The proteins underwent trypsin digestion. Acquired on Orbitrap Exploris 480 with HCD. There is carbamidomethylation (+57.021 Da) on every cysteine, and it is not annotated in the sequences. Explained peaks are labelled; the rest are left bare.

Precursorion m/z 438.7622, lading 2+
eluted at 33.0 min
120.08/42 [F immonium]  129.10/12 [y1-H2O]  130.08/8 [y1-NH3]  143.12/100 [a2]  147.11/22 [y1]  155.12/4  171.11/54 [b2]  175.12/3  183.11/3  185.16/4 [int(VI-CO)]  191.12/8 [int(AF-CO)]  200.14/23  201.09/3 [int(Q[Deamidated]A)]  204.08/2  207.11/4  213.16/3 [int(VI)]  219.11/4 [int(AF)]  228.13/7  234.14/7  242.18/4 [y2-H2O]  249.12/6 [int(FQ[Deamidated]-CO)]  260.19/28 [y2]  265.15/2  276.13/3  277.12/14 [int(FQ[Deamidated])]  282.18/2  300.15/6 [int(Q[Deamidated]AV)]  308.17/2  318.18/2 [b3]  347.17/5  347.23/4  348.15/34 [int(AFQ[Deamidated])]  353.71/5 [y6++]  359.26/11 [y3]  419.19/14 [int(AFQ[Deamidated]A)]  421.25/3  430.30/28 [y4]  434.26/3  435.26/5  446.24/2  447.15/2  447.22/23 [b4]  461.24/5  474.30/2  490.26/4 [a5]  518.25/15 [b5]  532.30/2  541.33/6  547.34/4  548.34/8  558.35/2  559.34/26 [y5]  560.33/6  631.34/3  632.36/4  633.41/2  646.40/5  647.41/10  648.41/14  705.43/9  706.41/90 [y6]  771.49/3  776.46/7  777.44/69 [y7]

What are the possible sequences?
VAFQ[Deamidated]AVIK (confidence 0.99)

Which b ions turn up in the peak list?
b2, b3, b4 and b5.

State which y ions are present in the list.
y1, y2, y3, y4, y5, y6 and y7.

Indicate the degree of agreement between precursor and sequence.
The error is -2.1 ppm, given a calculated m/z of 438.7631.

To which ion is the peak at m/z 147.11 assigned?
m/z 147.11 is labelled y1, which refers to the last residue (K), charge 1+.